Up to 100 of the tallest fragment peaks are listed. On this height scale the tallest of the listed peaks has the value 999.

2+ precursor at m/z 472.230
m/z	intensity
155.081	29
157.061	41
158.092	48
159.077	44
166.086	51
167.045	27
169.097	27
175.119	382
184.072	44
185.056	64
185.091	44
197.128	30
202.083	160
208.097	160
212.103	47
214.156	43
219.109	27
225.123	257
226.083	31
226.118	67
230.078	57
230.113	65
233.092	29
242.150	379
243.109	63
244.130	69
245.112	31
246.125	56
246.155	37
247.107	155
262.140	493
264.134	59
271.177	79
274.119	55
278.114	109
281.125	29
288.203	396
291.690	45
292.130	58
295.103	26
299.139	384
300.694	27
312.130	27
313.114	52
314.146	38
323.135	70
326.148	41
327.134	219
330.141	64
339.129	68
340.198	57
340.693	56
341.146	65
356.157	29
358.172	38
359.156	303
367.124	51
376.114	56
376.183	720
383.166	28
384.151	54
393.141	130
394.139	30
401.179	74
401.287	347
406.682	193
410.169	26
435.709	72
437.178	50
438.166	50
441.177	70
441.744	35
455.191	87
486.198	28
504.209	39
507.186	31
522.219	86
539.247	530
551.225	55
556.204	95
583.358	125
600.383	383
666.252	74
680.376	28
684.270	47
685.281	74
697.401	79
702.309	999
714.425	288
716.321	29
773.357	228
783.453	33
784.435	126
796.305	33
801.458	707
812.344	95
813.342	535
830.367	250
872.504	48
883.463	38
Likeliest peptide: IQYYNDK (confidence 99%)
Mods: none
Intensity explained: 51%
Backbone bonds with an ion: 5 of 6
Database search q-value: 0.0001
From protein: Sodium/solute symporter family protein (SPO1810, Q5LSF8)
Protein's organism: Ruegeria pomeroyi
Peak identities: internal-ND-CO (202.083) | a2 (214.156) | b2-NH3 (225.123) | internal-ND (230.078) | b2 (242.150) | y2-H2O (244.130) | y2-NH3 (245.112) | y2 (262.140) | internal-QY-CO (264.134) | internal-YN (278.114) | internal-QY (292.130) | internal-YY-CO (299.139) | internal-YY (327.134) | y3-H2O (358.172) | y3-NH3 (359.156) | y3 (376.183) | internal-YND (393.141) | y6-H2O^2 (406.682) | internal-YYN (441.177) | internal-QYY (455.191) | y4-NH3 (522.219) | y4 (539.247) | internal-YYND (556.204) | y5-NH3 (685.281) | y5 (702.309) | y6-NH3 (813.342) | y6 (830.367)

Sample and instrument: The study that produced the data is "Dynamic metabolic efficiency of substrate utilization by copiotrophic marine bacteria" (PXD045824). Species in the dataset: Alteromonas macleodii and Ruegeria pomeroyi DSS-3. Experimental condition: strain: DSS-3; material: cells; medium: acetate. Protein cleavage by trypsin. Acquired on Orbitrap Fusion.